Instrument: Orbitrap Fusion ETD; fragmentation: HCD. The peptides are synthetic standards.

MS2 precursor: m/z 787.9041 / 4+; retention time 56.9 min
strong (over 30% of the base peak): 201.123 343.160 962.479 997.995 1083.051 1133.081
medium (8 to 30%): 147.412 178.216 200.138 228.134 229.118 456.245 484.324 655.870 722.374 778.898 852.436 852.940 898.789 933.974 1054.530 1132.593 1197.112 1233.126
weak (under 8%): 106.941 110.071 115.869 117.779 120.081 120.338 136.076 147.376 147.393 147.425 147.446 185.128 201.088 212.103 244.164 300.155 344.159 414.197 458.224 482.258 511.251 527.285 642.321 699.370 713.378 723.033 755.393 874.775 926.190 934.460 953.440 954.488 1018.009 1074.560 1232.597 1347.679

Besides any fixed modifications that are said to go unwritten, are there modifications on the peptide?
No, none.

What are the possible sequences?
DLNLAGTAEVGLAGYFMDHTVAFRDLPVR
ID confidence: 99%

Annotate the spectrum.
1083.05 [y19²⁺] | 962.48 [y16²⁺] | 998.00 [y17²⁺] | 343.16 [b3] | 201.12 [a2] | 1133.08 [y20²⁺+i] | 655.87 [y11²⁺] | 229.12 [b2] | 1132.59 [y20²⁺] | 852.94 [y14²⁺+i] | 228.13 [internal LN] | 484.32 [y4] | 852.44 [y14²⁺] | 1054.53 [y18²⁺] | 778.90 [y13²⁺] | 1197.11 [y21²⁺] | 200.14 [internal LN-CO] | 722.37 [y19³⁺] | 456.25 [b4] | 933.97 [y15²⁺] | 300.16 [internal AEV] | 527.29 [b5] | 713.38 [y12²⁺] | 755.39 [y20³⁺] | 120.08 [F immonium] | 874.78 [y24³⁺] | 201.09 [internal AE] | 136.08 [Y immonium] | 344.16 [b3+i] | 185.13 [internal LA] | 110.07 [H immonium]

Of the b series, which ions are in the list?
b2, b3, b4 and b5.